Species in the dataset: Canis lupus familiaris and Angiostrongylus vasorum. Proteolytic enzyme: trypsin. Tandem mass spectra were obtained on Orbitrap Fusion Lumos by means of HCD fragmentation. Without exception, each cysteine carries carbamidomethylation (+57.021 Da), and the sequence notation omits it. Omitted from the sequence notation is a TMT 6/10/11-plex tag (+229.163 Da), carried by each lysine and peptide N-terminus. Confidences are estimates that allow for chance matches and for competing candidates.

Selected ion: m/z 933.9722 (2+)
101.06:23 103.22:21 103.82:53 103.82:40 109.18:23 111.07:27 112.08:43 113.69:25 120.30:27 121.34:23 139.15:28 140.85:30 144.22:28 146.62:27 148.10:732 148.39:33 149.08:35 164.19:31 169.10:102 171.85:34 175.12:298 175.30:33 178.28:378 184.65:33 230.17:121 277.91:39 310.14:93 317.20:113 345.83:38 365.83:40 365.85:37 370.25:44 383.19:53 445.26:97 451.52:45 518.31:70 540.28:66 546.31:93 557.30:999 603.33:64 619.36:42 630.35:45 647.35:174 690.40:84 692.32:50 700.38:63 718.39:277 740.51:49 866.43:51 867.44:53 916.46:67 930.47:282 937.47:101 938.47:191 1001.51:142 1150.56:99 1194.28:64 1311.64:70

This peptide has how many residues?
It contains 16 residues.

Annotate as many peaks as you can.
169.10 = int AP | 175.12 = y1 | 230.17 = whole tag | 310.14 = int PPD | 317.20 = b1 | 383.19 = int DPAV | 445.26 = b2 | 518.31 = a3 | 540.28 = y5-NH3 | 546.31 = b3 | 557.30 = y5 | 619.36 = a4 | 647.35 = b4 | 690.40 = a5 | 700.38 = b5-H2O | 718.39 = b5 | 866.43 = y8 | 867.44 = y8 isotope | 930.47 = b7 | 937.47 = y9 | 1001.51 = b8

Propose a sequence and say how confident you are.
SQTTAPDAPPDPAVDR (confidence 99%)

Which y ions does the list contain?
y1, y5, y8 and y9.

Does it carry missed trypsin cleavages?
Count: 0.

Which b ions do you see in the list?
b1, b2, b3, b4, b5, b7 and b8.